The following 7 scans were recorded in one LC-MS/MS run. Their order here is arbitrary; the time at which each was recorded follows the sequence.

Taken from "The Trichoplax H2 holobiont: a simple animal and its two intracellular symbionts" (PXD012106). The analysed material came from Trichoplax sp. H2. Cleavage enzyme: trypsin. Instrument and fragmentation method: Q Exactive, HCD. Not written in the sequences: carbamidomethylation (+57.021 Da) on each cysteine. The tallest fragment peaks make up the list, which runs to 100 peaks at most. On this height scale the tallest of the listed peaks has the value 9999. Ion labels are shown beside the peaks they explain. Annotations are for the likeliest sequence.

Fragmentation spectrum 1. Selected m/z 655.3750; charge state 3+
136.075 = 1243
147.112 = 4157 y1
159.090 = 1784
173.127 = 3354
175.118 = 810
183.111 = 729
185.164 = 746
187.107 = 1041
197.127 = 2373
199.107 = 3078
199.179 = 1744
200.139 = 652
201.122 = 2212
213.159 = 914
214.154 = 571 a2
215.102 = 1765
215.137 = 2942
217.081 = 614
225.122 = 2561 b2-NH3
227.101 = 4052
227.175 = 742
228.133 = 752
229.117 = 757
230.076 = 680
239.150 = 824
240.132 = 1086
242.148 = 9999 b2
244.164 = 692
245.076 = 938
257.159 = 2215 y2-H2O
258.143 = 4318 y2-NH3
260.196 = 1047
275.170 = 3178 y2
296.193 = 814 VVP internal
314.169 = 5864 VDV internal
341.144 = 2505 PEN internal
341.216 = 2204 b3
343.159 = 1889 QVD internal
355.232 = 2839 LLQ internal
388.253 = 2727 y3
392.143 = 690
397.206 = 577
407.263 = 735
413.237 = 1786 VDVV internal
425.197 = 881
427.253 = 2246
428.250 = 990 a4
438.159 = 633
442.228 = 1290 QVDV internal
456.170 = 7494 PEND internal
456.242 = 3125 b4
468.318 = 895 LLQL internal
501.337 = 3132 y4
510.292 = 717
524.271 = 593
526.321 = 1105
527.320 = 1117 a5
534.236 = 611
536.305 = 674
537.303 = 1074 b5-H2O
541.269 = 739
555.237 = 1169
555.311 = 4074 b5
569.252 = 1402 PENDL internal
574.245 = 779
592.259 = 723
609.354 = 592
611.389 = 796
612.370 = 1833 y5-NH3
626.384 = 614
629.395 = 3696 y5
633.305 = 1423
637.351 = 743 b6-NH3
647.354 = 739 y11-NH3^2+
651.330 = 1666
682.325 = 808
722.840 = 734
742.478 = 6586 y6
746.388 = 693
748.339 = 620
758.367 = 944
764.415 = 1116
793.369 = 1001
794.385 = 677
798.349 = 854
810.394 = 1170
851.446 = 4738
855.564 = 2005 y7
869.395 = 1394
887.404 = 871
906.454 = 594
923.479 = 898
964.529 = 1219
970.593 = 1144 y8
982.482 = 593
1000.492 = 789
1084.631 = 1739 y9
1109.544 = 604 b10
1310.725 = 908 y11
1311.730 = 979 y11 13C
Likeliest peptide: LQVDVVPENDLLQLIQK [99%]
RT (min): 400.0

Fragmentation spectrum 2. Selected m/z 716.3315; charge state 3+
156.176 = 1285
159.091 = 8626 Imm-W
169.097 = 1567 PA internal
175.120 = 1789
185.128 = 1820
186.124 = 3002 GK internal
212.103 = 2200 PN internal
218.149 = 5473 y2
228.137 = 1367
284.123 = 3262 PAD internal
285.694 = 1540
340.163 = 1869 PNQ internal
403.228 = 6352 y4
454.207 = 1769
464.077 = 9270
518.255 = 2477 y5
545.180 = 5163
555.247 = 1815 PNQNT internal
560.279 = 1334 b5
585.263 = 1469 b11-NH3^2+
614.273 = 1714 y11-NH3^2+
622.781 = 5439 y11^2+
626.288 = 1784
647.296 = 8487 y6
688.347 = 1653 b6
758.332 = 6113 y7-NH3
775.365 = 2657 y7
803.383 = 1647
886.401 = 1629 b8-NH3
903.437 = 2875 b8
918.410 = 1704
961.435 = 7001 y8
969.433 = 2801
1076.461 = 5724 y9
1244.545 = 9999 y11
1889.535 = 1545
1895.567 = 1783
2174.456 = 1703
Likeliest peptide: YGKPNQNTPADWQEN(+0.98)GQAK [99%]
RT (min): 76.5

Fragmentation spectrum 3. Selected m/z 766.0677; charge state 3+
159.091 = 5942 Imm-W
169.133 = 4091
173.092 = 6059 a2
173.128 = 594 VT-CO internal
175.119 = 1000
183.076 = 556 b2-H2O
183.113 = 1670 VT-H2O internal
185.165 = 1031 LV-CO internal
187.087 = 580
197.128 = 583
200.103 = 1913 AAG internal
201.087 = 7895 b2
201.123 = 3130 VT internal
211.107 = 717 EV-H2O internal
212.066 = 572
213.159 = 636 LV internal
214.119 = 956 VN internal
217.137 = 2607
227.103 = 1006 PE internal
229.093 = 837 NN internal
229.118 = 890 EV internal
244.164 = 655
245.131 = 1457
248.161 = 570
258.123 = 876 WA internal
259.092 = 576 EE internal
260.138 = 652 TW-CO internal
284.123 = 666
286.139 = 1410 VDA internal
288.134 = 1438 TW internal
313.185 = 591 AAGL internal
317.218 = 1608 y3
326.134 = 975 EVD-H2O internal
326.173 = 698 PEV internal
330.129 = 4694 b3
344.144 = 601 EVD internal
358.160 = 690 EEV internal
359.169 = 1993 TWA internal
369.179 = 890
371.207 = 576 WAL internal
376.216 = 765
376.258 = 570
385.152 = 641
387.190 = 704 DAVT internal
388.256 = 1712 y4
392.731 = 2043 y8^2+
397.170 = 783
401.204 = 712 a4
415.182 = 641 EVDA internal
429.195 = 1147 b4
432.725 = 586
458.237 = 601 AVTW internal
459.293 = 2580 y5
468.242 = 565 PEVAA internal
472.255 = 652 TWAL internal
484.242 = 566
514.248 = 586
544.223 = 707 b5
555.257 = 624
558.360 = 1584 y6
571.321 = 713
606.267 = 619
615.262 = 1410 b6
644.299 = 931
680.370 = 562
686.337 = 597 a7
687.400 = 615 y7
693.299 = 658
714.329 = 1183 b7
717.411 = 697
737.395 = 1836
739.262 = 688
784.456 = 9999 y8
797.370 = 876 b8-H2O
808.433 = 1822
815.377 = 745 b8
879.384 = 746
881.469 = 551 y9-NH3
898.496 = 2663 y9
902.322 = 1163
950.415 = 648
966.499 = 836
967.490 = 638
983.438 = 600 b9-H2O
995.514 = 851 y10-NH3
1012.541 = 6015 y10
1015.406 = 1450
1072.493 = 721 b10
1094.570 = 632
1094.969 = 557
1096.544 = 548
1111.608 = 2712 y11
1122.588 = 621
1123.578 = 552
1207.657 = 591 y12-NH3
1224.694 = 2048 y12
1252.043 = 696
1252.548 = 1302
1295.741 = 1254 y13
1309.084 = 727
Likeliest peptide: AEEVDAVTWALVNNPEVAAGLK [99%]
RT (min): 389.1

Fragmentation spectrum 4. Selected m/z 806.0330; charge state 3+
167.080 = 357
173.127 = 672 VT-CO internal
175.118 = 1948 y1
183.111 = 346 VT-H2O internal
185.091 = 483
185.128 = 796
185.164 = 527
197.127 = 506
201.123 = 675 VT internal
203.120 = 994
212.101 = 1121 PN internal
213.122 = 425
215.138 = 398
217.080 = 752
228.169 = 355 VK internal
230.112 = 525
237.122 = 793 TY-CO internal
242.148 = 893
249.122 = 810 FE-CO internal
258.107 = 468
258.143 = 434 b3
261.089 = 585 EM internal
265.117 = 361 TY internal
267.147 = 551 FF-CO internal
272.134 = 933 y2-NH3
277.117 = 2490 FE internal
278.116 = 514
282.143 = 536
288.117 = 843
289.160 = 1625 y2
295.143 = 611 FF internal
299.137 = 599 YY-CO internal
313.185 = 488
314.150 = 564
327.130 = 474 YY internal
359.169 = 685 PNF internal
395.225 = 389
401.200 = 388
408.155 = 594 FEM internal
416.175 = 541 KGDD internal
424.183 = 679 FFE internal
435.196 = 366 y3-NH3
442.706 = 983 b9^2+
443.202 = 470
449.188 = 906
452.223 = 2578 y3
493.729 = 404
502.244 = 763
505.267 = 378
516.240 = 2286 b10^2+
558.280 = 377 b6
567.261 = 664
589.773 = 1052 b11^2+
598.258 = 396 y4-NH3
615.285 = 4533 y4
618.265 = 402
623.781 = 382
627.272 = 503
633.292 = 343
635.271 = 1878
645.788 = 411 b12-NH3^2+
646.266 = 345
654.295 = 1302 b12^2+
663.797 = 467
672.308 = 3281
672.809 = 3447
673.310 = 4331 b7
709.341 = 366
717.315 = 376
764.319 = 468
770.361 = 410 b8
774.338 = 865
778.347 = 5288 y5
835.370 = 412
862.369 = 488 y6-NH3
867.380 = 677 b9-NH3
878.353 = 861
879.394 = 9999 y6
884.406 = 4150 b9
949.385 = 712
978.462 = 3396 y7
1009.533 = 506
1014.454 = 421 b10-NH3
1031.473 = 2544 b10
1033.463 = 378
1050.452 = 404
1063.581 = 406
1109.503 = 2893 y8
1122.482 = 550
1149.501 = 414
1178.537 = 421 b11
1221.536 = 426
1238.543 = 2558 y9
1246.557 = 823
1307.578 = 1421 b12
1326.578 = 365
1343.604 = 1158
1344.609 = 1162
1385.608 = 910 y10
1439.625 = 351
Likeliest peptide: SAVKGDDPNFFEMVTYYYNR [99%]
RT (min): 408.8

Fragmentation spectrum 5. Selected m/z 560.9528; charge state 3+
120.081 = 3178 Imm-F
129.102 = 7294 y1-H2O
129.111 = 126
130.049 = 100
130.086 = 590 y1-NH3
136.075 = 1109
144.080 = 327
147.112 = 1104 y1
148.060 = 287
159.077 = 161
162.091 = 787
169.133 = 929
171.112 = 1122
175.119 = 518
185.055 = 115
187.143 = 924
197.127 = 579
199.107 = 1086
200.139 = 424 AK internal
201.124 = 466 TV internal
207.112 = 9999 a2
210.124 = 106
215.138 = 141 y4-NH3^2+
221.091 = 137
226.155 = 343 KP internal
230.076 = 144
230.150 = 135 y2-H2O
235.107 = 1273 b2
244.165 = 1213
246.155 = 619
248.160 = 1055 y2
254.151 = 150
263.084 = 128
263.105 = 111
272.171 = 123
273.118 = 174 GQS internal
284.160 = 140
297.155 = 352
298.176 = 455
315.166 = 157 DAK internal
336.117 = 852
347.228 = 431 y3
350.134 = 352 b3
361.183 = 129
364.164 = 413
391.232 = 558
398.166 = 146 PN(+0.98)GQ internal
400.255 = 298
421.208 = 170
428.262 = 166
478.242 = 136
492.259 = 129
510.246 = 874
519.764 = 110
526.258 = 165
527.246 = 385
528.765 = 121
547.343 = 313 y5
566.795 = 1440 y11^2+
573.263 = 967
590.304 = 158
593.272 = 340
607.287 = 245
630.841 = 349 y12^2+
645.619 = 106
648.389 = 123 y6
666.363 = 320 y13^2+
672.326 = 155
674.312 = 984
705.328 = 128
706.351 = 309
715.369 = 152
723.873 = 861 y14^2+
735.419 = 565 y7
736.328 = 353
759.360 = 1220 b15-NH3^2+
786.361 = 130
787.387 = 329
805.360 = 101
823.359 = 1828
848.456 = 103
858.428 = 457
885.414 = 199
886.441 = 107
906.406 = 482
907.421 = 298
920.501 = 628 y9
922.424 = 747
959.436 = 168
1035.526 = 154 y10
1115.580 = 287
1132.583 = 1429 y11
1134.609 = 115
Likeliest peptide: SFDAKPN(+0.98)GQSTTVVTK [99%]
RT (min): 82.5

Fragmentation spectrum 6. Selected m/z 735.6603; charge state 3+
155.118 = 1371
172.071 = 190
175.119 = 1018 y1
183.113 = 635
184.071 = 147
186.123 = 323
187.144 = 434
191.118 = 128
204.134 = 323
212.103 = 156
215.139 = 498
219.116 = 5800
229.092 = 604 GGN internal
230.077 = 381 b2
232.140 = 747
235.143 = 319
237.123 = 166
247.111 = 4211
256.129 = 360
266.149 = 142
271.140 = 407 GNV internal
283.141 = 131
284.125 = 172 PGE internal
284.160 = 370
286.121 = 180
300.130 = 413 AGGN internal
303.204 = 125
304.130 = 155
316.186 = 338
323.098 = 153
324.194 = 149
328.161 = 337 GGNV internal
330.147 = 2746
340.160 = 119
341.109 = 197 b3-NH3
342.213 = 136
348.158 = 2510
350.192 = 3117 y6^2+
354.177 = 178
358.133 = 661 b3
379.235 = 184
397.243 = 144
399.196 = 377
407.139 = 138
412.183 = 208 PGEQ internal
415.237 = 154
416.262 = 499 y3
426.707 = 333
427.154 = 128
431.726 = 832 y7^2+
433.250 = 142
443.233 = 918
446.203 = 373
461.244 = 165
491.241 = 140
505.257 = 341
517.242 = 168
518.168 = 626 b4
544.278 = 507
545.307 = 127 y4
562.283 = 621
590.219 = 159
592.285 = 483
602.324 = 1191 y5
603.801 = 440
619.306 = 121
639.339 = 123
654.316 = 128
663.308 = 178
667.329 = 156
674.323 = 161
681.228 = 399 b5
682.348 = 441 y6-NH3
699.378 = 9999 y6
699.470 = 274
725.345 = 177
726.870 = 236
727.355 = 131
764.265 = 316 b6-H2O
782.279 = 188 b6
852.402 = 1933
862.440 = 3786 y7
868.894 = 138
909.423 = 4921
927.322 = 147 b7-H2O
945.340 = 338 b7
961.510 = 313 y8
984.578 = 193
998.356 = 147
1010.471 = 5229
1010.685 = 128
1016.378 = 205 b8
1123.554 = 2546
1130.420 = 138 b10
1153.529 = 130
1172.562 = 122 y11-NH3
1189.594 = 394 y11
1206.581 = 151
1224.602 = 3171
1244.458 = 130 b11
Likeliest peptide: NDQCYTYAGGNVYPGEQLR [99%]
RT (min): 178.1

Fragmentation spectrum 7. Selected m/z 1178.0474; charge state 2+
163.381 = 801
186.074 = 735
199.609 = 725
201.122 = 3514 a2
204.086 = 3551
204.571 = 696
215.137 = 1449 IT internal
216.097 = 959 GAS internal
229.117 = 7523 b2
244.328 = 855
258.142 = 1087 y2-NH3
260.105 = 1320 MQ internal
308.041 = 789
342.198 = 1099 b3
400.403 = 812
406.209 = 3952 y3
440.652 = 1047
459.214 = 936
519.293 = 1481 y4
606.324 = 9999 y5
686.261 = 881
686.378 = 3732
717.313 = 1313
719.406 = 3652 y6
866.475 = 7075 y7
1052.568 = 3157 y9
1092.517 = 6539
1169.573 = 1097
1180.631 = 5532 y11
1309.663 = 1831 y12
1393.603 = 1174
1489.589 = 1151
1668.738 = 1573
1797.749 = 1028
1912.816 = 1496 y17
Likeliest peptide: VEITDEDDEEGASVFISLMQK [99%]
RT (min): 392.1